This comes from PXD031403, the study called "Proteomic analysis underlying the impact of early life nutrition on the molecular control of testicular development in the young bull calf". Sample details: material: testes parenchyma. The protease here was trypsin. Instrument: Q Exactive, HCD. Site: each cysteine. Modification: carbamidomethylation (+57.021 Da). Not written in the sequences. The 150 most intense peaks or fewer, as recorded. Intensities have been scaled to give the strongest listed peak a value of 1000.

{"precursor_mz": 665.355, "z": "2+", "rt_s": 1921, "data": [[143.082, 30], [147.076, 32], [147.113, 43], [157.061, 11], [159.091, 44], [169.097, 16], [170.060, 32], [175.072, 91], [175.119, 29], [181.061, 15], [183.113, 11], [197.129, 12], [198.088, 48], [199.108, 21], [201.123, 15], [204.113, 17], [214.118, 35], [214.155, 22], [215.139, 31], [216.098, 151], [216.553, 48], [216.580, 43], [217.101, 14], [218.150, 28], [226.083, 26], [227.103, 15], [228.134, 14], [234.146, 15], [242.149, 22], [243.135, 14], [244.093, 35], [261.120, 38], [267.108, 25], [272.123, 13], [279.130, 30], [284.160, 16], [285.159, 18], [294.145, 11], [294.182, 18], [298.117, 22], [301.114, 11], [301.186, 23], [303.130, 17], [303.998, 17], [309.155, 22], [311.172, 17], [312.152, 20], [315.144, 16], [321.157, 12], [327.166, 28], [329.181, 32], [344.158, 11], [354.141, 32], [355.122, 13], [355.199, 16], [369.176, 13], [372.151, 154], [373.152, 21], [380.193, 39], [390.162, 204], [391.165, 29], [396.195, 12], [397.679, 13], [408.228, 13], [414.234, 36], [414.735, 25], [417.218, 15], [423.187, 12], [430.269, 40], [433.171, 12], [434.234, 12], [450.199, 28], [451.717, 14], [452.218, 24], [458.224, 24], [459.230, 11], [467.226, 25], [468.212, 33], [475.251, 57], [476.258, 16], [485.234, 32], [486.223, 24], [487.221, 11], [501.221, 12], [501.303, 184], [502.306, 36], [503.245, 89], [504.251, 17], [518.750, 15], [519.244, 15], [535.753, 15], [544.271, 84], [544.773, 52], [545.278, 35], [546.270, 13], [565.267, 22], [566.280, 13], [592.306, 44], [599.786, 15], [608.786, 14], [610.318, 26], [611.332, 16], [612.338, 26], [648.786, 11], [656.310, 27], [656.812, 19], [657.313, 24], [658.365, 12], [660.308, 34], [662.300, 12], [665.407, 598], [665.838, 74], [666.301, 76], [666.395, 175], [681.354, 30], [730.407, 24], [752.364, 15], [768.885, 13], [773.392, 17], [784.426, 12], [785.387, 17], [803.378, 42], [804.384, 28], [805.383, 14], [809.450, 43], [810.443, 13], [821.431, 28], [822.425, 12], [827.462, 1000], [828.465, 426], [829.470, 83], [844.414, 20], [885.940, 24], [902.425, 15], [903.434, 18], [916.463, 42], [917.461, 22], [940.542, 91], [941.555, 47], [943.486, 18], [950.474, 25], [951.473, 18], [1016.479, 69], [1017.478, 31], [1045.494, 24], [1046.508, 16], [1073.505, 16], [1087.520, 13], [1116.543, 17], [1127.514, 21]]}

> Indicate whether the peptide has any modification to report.
None to report.

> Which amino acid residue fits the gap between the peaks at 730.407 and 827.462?
The residue mass of proline (P) is 97.053, which matches the gap of 97.055.

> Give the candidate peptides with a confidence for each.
{"SSSQIPTQPSVAK": 0.99}

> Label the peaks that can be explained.
147.076: a2, 147.113: y1, 157.061: b2-H2O, 175.072: b2, 198.088: int SQ-H2O, 199.108: int PT, 201.123: y2-NH3, 214.155: int QI-CO, 216.098: int SQ, 217.101: int SQ M+1, 218.150: y2, 242.149: int QI, 244.093: b3-H2O, 284.160: int PSV, 303.130: int SSQ, 309.155: int PTQ-H2O, 311.172: int SQI-H2O, 327.166: int PTQ, 329.181: int SQI, 355.199: int PSVA, 372.151: b4-H2O, 373.152: b4-H2O M+1, 390.162: b4, 391.165: b4 M+1, 414.234: y8^2, 414.735: y8^2 M+1, 475.251: a5, 476.258: a5 M+1, 485.234: b5-H2O, 486.223: b5-NH3, 501.303: y5, 502.306: y5 M+1, 503.245: b5, 504.251: b5 M+1, 610.318: int PTQPSV, 612.338: y6-NH3, 730.407: y7, 809.450: y8-H2O, 810.443: y8-NH3, 827.462: y8, 828.465: y8 M+1, 829.470: y8 M+2, 940.542: y9